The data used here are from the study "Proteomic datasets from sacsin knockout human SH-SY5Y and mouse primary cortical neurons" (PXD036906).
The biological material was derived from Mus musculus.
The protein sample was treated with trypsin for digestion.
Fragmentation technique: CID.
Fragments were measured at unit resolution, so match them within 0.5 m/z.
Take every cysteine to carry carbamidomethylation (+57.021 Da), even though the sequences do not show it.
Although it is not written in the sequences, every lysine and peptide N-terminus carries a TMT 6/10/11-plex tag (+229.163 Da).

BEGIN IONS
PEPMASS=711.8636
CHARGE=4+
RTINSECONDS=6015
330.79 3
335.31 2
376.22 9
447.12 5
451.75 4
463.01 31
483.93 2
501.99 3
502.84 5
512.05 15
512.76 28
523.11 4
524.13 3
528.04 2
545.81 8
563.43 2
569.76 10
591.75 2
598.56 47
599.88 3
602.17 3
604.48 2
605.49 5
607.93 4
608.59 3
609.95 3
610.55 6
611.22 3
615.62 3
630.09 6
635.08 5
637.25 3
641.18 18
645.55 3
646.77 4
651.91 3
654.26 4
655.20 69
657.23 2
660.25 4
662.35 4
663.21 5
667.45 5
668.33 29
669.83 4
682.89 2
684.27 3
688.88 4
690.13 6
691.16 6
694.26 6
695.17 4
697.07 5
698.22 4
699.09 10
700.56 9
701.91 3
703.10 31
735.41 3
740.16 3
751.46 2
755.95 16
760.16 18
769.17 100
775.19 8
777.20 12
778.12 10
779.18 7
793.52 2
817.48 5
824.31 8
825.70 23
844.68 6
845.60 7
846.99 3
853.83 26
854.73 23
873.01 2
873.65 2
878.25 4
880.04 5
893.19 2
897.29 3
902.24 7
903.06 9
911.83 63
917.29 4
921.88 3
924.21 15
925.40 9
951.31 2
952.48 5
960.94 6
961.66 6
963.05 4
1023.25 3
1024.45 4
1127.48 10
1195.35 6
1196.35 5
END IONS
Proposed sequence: LASEFFVDGLDSDESTLEHFK
Reliability: 99%
Modified residues: only the fixed ones
Molecular formula: C123[13C]8H196N26[15N]2O42
Theoretical neutral mass: 2843.4271 Da
Precursor mass error: -0.6 ppm
Share of listed intensity explained: 47%
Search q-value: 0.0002
Source protein: Coiled-coil domain containing 32 (Ccdc32, Q3UHY7)
Residues: 120-140
Protein's organism: Mus musculus
Order taken from the database: L1-F5, D11-S12, D13-E18
Annotation: 376.22 [y1] | 523.11 [y2] | 660.25 [y3] | 769.17 [y11 2+] | 825.70 [y12 2+] | 853.83 [y13 2+] | 911.83 [y14 2+] | 641.18 [y15 3+] | 777.20 [b5] | 924.21 [b6] | 1195.35 [b9] | 655.20 [b10 2+] | 755.95 [b12 2+] | 703.10 [b11-H2O 2+] | 512.76 [y11 3+ or b7 2+] | 569.76 [y13 3+ or b8 2+] | 925.40 [b6 M+1] | 1196.35 [b9 M+1]